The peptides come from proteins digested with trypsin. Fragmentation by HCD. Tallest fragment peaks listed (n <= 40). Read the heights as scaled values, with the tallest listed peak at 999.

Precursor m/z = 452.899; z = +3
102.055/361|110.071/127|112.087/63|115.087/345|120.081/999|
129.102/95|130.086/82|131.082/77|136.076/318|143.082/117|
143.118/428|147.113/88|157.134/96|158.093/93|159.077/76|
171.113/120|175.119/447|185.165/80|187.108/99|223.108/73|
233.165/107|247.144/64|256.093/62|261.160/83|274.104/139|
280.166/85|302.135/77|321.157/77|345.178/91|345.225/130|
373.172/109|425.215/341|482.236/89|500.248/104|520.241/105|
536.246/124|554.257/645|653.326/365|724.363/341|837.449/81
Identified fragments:
y1	175.119
y3	425.215
y4	554.257
y5	653.326
y6	724.363
y7	837.449
b2	159.077
b3	274.104
b4	373.172
b5	520.241
y1-NH3	158.093
y2-NH3	321.157
y4-H2O	536.246
b3-H2O	256.093
a2	131.082
a4	345.178
int. AV-CO	143.118
int. AV	171.113
int. FL-CO	233.165
int. VF	247.144
int. FL	261.160
int. SDV	302.135
imm E	102.055
imm R-NH3	112.087
imm F	120.081
imm Y	136.076
Rank 1: ASDVFLAVESYR
Match confidence: near certain, 99%
Could also be: none found
Chemical formula: C61H93N15O20 | Intensity explained: 78% | Backbone bonds with an ion: 9 of 11 | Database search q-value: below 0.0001